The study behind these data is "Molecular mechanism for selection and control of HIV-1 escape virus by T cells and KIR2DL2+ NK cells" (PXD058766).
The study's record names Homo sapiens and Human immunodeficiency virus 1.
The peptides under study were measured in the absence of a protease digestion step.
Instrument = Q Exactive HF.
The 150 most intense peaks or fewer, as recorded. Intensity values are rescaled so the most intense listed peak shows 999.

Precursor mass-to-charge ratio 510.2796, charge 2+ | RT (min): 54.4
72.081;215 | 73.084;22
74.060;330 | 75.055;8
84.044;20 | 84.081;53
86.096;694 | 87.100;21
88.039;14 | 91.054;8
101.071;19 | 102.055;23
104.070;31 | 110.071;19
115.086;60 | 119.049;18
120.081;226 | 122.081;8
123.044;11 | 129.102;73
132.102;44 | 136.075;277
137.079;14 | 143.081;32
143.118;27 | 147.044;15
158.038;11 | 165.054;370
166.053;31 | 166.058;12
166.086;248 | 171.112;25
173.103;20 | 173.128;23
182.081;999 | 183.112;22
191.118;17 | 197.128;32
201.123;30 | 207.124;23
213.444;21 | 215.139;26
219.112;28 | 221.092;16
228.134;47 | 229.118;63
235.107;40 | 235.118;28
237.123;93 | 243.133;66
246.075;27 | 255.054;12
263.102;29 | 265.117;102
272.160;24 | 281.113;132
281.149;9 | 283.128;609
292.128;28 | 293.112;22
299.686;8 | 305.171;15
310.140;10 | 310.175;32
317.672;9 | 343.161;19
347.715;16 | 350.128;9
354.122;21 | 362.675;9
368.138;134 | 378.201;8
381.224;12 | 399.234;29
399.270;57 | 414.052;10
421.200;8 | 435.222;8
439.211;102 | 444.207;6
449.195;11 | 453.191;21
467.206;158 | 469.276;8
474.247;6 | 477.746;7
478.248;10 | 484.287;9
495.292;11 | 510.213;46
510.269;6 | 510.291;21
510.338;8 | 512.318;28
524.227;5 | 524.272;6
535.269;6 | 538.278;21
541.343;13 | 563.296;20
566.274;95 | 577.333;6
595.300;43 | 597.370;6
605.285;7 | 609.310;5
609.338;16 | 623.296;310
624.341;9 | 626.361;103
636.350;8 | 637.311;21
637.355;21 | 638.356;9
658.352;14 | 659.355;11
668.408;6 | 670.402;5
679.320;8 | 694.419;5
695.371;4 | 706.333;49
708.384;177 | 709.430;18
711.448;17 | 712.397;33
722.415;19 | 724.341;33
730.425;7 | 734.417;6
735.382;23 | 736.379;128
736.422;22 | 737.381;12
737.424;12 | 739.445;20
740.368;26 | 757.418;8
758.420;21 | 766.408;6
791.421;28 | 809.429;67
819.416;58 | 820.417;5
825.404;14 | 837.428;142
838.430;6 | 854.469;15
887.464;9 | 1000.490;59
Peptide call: AAKQINIDF (prob. 0.99)
PTMs: none | Molecular formula: C46H74N12O14 | Source protein: Regulator of G-protein signaling 1 (RGS1, Q08116) | Protein positions: 145-153 | Observed mass: 1018.545 Da | Residues the ladder does not order: K3-Q4
Peak identities: Imm-Q-NH3 (84.044) | Imm-K-NH3 (84.081) | Imm-L/I (86.096) | Imm-L/I isotope (87.100) | Imm-D (88.039) | Imm-Q (101.071) | a2 (115.086) | Imm-F (120.081) | b2 (143.081) | y1 (166.086) | b4-H2O^2+ (191.118) | y2-H2O (263.102) | y2 (281.113) | b6-NH3^2+ (305.171) | int. NID (343.161) | b4-H2O (381.224) | b4 (399.234) | int. QINI (469.276) | int. KQIN (484.287) | b5-NH3 (495.292) | b5 (512.318) | b6-NH3 (609.338) | b6 (626.361) | a7 (711.448) | b7-NH3 (722.415) | b7 (739.445) | b8 (854.469)